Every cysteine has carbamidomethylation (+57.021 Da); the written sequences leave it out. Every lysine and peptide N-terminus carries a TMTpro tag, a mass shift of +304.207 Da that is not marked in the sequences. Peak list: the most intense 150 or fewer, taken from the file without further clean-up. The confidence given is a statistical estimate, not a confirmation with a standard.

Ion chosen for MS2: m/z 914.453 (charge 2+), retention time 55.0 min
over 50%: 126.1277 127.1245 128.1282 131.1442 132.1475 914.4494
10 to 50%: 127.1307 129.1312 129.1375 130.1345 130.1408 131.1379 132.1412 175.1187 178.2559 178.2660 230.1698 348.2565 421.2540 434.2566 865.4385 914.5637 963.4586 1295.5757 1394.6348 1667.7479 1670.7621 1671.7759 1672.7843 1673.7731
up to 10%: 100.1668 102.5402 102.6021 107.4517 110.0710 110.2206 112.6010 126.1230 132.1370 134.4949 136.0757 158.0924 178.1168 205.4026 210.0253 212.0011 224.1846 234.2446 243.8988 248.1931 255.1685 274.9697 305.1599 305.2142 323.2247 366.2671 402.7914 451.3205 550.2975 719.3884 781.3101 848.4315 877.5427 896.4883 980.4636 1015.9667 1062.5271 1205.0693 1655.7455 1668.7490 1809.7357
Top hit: EVGEEN(deam)VSEEVFR
Certainty: 0.99
Formula: C72[13C]7H123N17[15N]2O30
Intensity explained: 69%
Backbone bonds with an ion: 9 of 12
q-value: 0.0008
Source protein: Histidine-rich calcium-binding protein (Hrc, Q9WVE4)
Position in protein: 97-109
Residues the ladder does not order: G3-E4, S8-E9, V11-F12
Peak annotations: 175.12 is y1 | 421.25 is y3 | 550.30 is y4 | 865.44 is y7 | 980.46 is y8 | 1295.58 is y11 | 1394.63 is y12 | 434.26 is b1 | 719.39 is b4 | 848.43 is b5 | 963.46 is b6 | 1062.53 is b7 | 158.09 is y1-NH3 | 305.16 is y2-NH3 | 914.45 is precursor(2+) | 305.21 is intact tag | 126.12 is reporter | 126.13 is reporter | 127.12 is reporter | 127.13 is reporter | 128.13 is reporter | 129.13 is reporter | 129.14 is reporter | 130.13 is reporter | 130.14 is reporter | 131.14 is reporter | 131.14 is reporter | 132.14 is reporter | 132.14 is reporter | 132.15 is reporter

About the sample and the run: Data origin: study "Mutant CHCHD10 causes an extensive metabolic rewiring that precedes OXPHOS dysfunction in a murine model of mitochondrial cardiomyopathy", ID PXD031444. The sample was sourced from Mus musculus. Experimental condition: material: heart. Digestion was done with trypsin. The instrument in this experiment was Orbitrap Fusion Lumos; ions were fragmented by HCD.